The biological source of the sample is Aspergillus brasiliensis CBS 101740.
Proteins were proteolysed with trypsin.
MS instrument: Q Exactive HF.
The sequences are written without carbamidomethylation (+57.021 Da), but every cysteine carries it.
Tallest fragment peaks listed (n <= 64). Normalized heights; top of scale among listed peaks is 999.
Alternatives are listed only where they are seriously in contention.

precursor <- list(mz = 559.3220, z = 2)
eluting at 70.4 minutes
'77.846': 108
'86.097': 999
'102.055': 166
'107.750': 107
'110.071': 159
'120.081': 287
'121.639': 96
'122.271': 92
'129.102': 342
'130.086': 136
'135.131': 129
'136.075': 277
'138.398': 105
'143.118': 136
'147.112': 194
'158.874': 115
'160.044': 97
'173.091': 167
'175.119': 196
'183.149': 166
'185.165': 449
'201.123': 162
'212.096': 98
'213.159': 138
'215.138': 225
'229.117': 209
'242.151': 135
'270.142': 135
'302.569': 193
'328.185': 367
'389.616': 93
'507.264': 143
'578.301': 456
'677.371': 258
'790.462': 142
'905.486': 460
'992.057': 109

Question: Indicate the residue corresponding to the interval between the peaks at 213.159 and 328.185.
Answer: Gap of 115.026 observed, consistent with residue mass 115.027 for aspartate (D).

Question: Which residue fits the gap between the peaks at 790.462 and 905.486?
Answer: Observed difference: 115.024. Matching residue: aspartate (D). Residue mass: 115.027.

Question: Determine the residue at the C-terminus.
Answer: Arginine [R].

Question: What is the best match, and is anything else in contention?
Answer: VLDLVAAFNR, 0.99

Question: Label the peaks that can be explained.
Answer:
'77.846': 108 n/a
'86.097': 999 L/I immonium
'102.055': 166 n/a
'107.750': 107 n/a
'110.071': 159 n/a
'120.081': 287 F immonium
'121.639': 96 n/a
'122.271': 92 n/a
'129.102': 342 n/a
'130.086': 136 n/a
'135.131': 129 n/a
'136.075': 277 n/a
'138.398': 105 n/a
'143.118': 136 n/a
'147.112': 194 n/a
'158.874': 115 n/a
'160.044': 97 n/a
'173.091': 167 n/a
'175.119': 196 y1
'183.149': 166 n/a
'185.165': 449 a2
'201.123': 162 int. LD-CO
'212.096': 98 n/a
'213.159': 138 b2
'215.138': 225 n/a
'229.117': 209 int. LD
'242.151': 135 int. VAA
'270.142': 135 n/a
'302.569': 193 n/a
'328.185': 367 b3
'389.616': 93 n/a
'507.264': 143 y4
'578.301': 456 y5
'677.371': 258 y6
'790.462': 142 y7
'905.486': 460 y8
'992.057': 109 n/a

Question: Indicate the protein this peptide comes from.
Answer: Interferon-related developmental regulator N-terminal domain-containing protein (ASPBRDRAFT_25938, A0A1L9V333), residues 128 to 137.

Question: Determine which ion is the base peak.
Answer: Ion: L/I immonium. m/z: 86.097. Corresponds to the immonium ion of leucine or isoleucine.

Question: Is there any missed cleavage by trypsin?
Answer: None present.